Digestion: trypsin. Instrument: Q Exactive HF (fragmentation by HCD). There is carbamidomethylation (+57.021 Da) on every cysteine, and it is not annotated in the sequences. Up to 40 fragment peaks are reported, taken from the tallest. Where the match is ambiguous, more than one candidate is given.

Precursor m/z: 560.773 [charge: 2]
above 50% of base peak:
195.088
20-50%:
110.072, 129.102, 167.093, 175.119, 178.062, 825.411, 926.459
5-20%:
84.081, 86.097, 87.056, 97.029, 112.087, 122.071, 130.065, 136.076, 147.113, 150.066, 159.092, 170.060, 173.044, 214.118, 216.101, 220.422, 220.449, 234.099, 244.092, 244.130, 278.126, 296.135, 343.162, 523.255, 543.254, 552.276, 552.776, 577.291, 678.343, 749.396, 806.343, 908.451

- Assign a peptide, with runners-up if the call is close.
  {"GHTFTTTAER": "99%"}

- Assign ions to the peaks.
  y1 (175.119), y5 (577.291), y6 (678.343), y7 (825.411), y8 (926.459), b2 (195.088), b3 (296.135), y8-H2O (908.451), y9-H2O 2+ (523.255), b3-H2O (278.126), a2 (167.093), immonium H (110.072), immonium R-NH3 (112.087)

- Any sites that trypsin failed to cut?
  It has none.

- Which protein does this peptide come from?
  Actin-2 (ACT2, Q8ILW9), residues 197 to 206.

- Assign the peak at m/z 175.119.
  Assignment for m/z 175.119: y1, i.e. the last residue (R), charge 1+.